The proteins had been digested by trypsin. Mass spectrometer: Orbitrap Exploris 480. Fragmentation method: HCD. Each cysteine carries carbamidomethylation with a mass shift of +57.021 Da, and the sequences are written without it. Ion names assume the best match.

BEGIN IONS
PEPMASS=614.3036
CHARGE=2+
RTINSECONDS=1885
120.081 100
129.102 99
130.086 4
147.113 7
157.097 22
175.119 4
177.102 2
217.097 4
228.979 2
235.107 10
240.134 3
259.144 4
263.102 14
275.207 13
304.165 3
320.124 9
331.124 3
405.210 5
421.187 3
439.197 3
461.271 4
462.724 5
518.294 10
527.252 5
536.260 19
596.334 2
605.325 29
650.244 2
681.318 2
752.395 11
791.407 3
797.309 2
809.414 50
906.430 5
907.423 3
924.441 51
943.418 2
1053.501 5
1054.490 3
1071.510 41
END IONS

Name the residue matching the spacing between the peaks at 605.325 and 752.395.
Between the peaks lies a gap of 147.070, matching phenylalanine (F), for which the residue mass is 147.068.

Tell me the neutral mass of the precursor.
Subtract 1.00728 from the m/z and multiply the result by 2: 1226.593 Da.

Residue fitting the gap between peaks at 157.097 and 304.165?
Difference 147.068, in line with phenylalanine (F) (residue mass 147.068).

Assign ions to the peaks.
147.113  y1+ +K
275.207  y2+ +K
461.271  y4+ +GE
518.294  y5+ +G
605.325  y6+ +S
752.395  y7+ +F
809.414  y8+ +G
405.210  y8++
924.441  y9+ +D
462.724  y9++
1071.510  y10+ +F
536.260  y10++
157.097  b2+ +GV
304.165  b3+ +F
130.086  y1-NH3+
791.407  y8-H2O+
906.430  y9-H2O+
907.423  y9-NH3+
1053.501  y10-H2O+
1054.490  y10-NH3+
527.252  y10-H2O++
129.102  a2+
217.097  internal FS-H2O
235.107  internal FS
263.102  internal FD
320.124  internal FDG
331.124  internal SGGE
120.081  Imm-F

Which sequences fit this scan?
GVFDGFSGGEKK, confident

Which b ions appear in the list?
b2 and b3.

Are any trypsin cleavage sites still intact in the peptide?
The enzyme failed to cut after K11, giving a count of 1.